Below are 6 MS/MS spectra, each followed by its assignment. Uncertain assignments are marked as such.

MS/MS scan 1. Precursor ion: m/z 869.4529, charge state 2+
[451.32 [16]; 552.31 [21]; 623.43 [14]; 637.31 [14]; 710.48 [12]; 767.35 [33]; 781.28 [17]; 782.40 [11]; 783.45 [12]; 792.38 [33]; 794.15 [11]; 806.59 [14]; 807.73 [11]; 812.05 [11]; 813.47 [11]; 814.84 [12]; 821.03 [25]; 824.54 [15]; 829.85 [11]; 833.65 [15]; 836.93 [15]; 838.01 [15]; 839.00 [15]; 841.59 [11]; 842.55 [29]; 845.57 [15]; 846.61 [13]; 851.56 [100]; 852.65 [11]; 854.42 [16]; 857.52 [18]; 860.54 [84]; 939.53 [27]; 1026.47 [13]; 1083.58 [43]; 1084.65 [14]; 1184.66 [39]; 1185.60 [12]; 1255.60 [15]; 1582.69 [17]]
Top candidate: unidentified
Observed mass: 1736.891 Da

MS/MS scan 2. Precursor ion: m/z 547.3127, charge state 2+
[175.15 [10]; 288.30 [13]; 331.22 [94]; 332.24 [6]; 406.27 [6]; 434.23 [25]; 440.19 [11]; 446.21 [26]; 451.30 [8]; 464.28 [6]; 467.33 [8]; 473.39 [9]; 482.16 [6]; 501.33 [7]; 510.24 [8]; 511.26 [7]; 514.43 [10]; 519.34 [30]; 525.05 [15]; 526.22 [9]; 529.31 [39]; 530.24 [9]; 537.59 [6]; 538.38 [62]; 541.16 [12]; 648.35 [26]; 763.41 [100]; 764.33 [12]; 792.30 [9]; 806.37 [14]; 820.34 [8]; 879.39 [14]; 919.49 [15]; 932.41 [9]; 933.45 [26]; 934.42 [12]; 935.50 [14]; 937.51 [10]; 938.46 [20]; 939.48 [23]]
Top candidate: (+304.21)-TLEDGVR
P(correct): 0.90
PTMs: a TMTpro tag on the N-terminus
Matched intensity: 54%
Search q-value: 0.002
Species: Homo sapiens
Observed mass: 1092.611 Da
Matched peaks:
[175.15 [10] y1; 288.30 [13] y5^2; 331.22 [94] y3; 332.24 [6] unassigned; 406.27 [6] b1; 434.23 [25] unassigned; 440.19 [11] unassigned; 446.21 [26] y4; 451.30 [8] unassigned; 464.28 [6] unassigned; 467.33 [8] unassigned; 473.39 [9] unassigned; 482.16 [6] unassigned; 501.33 [7] b2-H2O; 510.24 [8] unassigned; 511.26 [7] unassigned; 514.43 [10] unassigned; 519.34 [30] b2; 525.05 [15] unassigned; 526.22 [9] unassigned; 529.31 [39] unassigned; 530.24 [9] unassigned; 537.59 [6] unassigned; 538.38 [62] p-H2O^2; 541.16 [12] unassigned; 648.35 [26] b3; 763.41 [100] b4; 764.33 [12] b4 iso1; 792.30 [9] unassigned; 806.37 [14] unassigned; 820.34 [8] b5; 879.39 [14] unassigned; 919.49 [15] b6; 932.41 [9] unassigned; 933.45 [26] unassigned; 934.42 [12] unassigned; 935.50 [14] unassigned; 937.51 [10] unassigned; 938.46 [20] unassigned; 939.48 [23] unassigned]

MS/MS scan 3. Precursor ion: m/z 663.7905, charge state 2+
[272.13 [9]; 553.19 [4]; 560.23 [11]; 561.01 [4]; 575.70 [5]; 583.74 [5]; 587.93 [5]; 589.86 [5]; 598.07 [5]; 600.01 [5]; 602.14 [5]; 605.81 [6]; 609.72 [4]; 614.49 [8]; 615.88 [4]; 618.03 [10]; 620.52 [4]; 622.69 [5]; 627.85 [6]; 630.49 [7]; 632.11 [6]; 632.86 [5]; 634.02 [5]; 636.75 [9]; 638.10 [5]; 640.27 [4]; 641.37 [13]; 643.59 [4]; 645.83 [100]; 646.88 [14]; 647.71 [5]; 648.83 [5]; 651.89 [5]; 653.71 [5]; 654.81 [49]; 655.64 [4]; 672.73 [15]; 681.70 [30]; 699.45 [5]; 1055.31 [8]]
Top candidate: unidentified
Observed mass: 1325.566 Da

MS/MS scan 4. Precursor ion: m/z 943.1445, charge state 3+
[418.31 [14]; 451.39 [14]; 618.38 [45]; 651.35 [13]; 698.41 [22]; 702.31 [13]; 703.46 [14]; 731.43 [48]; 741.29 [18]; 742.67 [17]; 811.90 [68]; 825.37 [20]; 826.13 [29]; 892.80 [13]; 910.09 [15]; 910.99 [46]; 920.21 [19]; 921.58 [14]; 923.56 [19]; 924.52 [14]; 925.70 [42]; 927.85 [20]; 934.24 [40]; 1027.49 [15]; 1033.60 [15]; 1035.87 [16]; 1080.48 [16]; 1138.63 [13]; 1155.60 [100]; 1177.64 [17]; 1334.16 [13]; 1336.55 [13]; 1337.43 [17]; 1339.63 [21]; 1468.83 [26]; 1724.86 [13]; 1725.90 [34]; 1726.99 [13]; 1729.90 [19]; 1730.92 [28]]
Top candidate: no peptide assigned
Observed mass: 2826.412 Da

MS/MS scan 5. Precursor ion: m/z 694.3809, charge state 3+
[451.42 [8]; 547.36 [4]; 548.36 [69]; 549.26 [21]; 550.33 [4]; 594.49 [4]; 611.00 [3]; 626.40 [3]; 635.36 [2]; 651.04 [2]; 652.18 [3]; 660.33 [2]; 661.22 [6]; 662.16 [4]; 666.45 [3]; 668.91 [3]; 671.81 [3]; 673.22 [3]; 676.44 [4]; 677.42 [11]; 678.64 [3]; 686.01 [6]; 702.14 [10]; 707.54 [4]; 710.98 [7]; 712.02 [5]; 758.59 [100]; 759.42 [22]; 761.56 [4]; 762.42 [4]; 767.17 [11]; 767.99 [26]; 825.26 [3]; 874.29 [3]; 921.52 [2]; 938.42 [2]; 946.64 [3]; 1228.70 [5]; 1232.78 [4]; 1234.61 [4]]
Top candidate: (+304.21)-MAEAPPSEAMTLPK(+304.21)
P(correct): 0.90
PTMs: a TMTpro tag on the N-terminus and a TMTpro tag on K14
Matched intensity: 63%
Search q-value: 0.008
Species: Homo sapiens
Observed mass: 2080.121 Da
Matched peaks:
[451.42 [8] y1; 547.36 [4] y7^2; 548.36 [69] y2; 549.26 [21] y2 iso1; 550.33 [4] unassigned; 594.49 [4] unassigned; 611.00 [3] unassigned; 626.40 [3] unassigned; 635.36 [2] unassigned; 651.04 [2] unassigned; 652.18 [3] unassigned; 660.33 [2] b10^2; 661.22 [6] unassigned; 662.16 [4] unassigned; 666.45 [3] unassigned; 668.91 [3] unassigned; 671.81 [3] unassigned; 673.22 [3] unassigned; 676.44 [4] unassigned; 677.42 [11] unassigned; 678.64 [3] unassigned; 686.01 [6] unassigned; 702.14 [10] b11-H2O^2; 707.54 [4] b4; 710.98 [7] b11^2; 712.02 [5] unassigned; 758.59 [100] b12-H2O^2; 759.42 [22] unassigned; 761.56 [4] unassigned; 762.42 [4] y4; 767.17 [11] b12^2; 767.99 [26] unassigned; 825.26 [3] unassigned; 874.29 [3] unassigned; 921.52 [2] unassigned; 938.42 [2] unassigned; 946.64 [3] y6-H2O; 1228.70 [5] unassigned; 1232.78 [4] unassigned; 1234.61 [4] unassigned]

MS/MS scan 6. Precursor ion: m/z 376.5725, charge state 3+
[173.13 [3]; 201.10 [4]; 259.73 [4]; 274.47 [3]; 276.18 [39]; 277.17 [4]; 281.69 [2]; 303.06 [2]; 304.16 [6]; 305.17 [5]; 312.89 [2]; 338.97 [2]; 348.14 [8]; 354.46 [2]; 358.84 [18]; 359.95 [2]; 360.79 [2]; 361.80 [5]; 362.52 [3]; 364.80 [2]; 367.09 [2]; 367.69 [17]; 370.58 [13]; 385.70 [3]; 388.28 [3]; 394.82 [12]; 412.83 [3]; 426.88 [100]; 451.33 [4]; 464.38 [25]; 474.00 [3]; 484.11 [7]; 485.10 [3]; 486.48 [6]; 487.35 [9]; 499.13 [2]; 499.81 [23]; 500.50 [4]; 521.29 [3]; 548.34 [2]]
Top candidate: no peptide assigned
Observed mass: 1126.696 Da

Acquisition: Sample organism: Homo sapiens. Conditions of this sample: strain: neuroblastoma cell line expressing inducible ALK-BirA*; material: cells; extract: streptavidin pull-down of biotinylated proteins. Digestion enzyme: trypsin. Fragmentation by CID; spectra measured on Orbitrap Fusion Lumos. Fragment m/z values are accurate only to about 0.5.